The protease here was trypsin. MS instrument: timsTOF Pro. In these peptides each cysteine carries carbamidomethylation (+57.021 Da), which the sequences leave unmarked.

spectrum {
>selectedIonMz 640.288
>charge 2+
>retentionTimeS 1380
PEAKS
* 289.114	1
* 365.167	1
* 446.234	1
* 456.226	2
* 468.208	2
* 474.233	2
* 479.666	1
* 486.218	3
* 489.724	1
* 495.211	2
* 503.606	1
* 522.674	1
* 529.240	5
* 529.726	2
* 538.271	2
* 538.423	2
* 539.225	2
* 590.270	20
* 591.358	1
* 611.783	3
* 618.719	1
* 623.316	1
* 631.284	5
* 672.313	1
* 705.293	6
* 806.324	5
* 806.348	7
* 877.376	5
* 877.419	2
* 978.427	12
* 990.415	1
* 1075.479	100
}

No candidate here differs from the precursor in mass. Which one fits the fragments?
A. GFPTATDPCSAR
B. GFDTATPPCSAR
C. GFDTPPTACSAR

A = GFPTATDPCSAR. Count of matched b and y ions: 9 for A, 3 for B and 2 for C.

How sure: 0.99
Peak labels: a5 446.23; b5-H2O 456.23; b5 474.23; int PTATD 486.22; y9++ 489.72; y10-H2O++ 529.24; y10-NH3++ 529.73; y5 590.27; y11++ 611.78; parent-H2O++ 631.28; y6 705.29; y7 806.35; y8 877.38; y9 978.43; y10 1075.48